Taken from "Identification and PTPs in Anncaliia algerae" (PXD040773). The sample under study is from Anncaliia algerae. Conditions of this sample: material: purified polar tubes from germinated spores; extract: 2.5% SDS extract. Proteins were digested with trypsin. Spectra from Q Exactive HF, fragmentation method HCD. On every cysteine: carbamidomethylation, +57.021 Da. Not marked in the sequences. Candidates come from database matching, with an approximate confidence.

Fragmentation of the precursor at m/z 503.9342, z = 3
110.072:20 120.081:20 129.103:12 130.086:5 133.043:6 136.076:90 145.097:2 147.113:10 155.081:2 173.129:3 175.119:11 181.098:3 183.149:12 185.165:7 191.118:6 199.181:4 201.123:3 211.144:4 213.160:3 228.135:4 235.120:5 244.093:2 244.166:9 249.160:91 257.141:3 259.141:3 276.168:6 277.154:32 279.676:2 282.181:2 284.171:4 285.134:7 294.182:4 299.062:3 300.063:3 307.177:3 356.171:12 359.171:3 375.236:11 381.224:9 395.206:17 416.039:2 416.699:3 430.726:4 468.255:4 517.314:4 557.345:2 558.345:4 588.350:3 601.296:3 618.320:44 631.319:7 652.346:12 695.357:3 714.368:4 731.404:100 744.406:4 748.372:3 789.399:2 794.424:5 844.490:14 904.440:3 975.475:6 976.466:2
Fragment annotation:
136.076	Y immonium
110.072	H immonium
129.103	y1-H2O
147.113	y1
381.224	y3
631.319	y5
133.043	C(cam) immonium
975.475	y8
191.118	y3^2
130.086	y1-NH3
294.182	internal-PVP
517.314	b5-H2O
284.171	y2
468.255	y4
744.406	y6
588.350	b6-H2O
748.372	b7-H2O
307.177	b3-H2O
904.440	y7
282.181	internal-PIA
Leading candidate: QPVPIACLYSPHK (98%)
Chemical formula: C69H108N18O18S
Theoretical neutral mass: 1508.7810 Da
Backbone bonds with an ion: 8 of 12
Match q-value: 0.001
Taxon: Anncaliia algerae